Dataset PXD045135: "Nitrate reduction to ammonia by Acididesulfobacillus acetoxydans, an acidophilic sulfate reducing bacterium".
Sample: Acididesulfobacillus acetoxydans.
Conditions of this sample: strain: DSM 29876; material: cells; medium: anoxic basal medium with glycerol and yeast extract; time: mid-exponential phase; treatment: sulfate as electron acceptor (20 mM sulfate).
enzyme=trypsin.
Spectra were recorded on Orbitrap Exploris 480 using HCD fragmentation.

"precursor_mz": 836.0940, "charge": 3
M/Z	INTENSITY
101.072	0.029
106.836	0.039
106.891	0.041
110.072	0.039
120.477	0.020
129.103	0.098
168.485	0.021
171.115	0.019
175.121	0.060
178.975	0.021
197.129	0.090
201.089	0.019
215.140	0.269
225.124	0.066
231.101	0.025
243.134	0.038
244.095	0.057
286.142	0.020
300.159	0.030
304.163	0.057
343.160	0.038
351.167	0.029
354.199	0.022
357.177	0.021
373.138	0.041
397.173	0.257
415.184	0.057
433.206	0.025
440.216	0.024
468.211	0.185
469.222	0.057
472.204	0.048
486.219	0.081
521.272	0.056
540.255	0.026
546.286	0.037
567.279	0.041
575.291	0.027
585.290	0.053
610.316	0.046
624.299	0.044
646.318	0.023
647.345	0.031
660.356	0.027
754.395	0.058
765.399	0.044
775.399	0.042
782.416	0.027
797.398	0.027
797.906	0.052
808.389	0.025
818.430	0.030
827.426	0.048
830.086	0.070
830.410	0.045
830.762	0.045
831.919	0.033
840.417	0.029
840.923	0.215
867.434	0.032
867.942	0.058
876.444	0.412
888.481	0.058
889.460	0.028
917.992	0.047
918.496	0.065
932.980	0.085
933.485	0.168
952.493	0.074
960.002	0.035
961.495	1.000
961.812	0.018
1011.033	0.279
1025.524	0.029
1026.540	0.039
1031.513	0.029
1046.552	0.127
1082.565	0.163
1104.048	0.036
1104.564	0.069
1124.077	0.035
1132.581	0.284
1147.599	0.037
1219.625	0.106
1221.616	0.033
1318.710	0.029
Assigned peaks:
y1	175.12
y2	304.16
y3	433.21
y4	546.29
y5	647.35
y6	775.40
y7	888.48
y8	1025.52
y9	1082.57
y10	1219.63
y10++	610.32
y11	1318.71
y14++	797.40
y15++	840.92
y16++	876.44
y17++	932.98
y18++	961.50
y19++	1011.03
y20++	1046.55
y21++	1104.05
y22++	1132.58
b2	243.13
b3	300.16
b4	415.18
b5	486.22
b6	585.29
y15-H2O++	831.92
y16-H2O++	867.43
y16-NH3++	867.94
y18-H2O++	952.49
y22-NH3++	1124.08
b2-H2O	225.12
b4-H2O	397.17
b5-H2O	468.21
b6-H2O	567.28
b7-H2O	624.30
a2	215.14
parent-H2O+++	830.09
parent-NH3+++	830.41
int. IG	171.12
int. GDA	244.10
int. IGD	286.14
int. IGDA	357.18
imm(Q)	101.07
imm(H)	110.07
y14++ isotope	797.91
y17++ isotope	933.49
Best candidate: EIGDAVGLASSSTVHGHLQTLEER
Match confidence: 0.99
Not ruled out: n/a
Mods: none; Molecular formula: C105H172N32O39; Calculated monoisotopic mass: 2505.2459 Da; Precursor error: +5.7 ppm; Intensity explained: 77%; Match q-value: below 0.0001; Source protein: LexA repressor (lexA, A0A8S0WPI3); Protein positions: 31-54; Organism: Acididesulfobacillus acetoxydans; Measured neutral mass: 2505.260 Da; Stretches of unproven order: E1-I2, S11-T13